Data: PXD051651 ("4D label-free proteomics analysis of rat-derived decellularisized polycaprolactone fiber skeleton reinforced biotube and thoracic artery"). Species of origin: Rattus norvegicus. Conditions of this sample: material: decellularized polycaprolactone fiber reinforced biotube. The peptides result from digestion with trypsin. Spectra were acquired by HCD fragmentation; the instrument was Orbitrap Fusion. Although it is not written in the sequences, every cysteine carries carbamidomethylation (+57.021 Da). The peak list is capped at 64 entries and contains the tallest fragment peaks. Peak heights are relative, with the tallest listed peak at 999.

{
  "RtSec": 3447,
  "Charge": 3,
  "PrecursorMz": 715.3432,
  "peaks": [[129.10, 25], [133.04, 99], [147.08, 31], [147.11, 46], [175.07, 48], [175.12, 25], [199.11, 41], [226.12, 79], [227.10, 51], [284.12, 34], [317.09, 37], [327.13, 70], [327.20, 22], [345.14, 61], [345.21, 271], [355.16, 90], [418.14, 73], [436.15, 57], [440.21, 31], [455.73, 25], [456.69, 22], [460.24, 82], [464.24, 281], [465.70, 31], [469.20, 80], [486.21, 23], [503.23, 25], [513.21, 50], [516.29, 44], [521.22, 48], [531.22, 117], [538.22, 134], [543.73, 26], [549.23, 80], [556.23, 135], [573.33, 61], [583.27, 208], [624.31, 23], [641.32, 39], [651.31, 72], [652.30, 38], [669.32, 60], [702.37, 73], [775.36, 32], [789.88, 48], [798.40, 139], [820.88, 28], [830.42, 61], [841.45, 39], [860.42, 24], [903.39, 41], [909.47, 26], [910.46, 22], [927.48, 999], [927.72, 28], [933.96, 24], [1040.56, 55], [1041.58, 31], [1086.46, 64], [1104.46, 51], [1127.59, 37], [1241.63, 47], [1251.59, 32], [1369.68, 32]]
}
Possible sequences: {"SSCTLPEGANSLPQEIDPTK": 0.99}
Modifications: only the fixed ones | Molecular formula: C89H146N24O35S | Mass error: -1.2 ppm | Protein match: Transmembrane 9 superfamily member 4 (Tm9sf4, Q4KLL4) | Protein positions: 226-245 | Organism: Rattus norvegicus | Order taken from the database: C3-T4, P6-E7, G8-A9, E15-I16, P18-T19
Peaks accounted for: 129.10 -> y1-H2O; 133.04 -> Imm-C(cam); 147.08 -> a2; 147.11 -> y1; 175.07 -> b2; 199.11 -> int PT; 226.12 -> int PQ; 227.10 -> int PE; 284.12 -> int PEG; 317.09 -> b3-H2O; 327.20 -> y3-H2O; 345.21 -> y3; 355.16 -> int PQE; 418.14 -> b4-H2O; 436.15 -> b4; 455.73 -> y8-NH3++; 460.24 -> y4; 464.24 -> y8++; 469.20 -> int PEGAN; 531.22 -> b5-H2O; 549.23 -> b5; 556.23 -> int PEGANS; 583.27 -> int PQEID; 702.37 -> y6; 789.88 -> y15-NH3++; 798.40 -> y15++; 830.42 -> y7; 903.39 -> b9; 909.47 -> y8-H2O; 910.46 -> y8-NH3; 927.48 -> y8; 1040.56 -> y9; 1086.46 -> b11-H2O; 1104.46 -> b11; 1127.59 -> y10; 1241.63 -> y11; 1369.68 -> y13